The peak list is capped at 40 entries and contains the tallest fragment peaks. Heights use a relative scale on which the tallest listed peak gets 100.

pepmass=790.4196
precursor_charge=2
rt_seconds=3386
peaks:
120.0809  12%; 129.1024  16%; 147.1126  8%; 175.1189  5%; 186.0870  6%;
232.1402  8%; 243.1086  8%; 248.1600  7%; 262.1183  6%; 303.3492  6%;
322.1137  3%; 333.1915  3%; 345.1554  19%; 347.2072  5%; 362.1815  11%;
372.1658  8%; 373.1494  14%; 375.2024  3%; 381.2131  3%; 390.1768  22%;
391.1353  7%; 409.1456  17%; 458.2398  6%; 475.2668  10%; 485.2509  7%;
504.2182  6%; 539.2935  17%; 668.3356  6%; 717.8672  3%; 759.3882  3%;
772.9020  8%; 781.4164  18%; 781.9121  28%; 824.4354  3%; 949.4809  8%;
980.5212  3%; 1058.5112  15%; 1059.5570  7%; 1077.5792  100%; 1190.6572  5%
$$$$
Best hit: QGGFIPGVRPGEHTK
Assignment confidence: 99%
Chemical formula: C70H110N22O20
Mass error: -1.3 ppm
Cleavages seen: 9 of 14
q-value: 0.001
Measured neutral mass: 1578.825 Da
Residues whose order the peaks leave open: Q1-G2, G7-V8, P10-H13
Fragment assignments: y1 147.1126 | y2 248.1600 | y6 668.3356 | y7 824.4354 | y9 980.5212 | y10 1077.5792 | y10++ 539.2935 | y11 1190.6572 | b2 186.0870 | b3 243.1086 | b4 390.1768 | y1-H2O 129.1024 | b4-H2O 372.1658 | b4-NH3 373.1494 | b5-H2O 485.2509 | a4 362.1815 | precursor-H2O++ 781.4164 | precursor-NH3++ 781.9121 | int(GGF) 262.1183 | int(GGFI) 375.2024 | immonium F 120.0809

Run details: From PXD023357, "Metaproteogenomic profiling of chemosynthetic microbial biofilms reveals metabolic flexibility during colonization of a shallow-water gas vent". Experimental condition: organism: microbial mat metagenome (Epsilon- and Gammaproteobacteria); material: filamentous microbial biofilm; setting: shallow-water marine gas vent, about 3 m depth; extract: total protein, Laemmli buffer and urea, in-gel trypsin digest; method: label-free nanoLC-MS/MS, C18, Q Exactive HF, data-dependent acquisition. Proteins were digested with trypsin.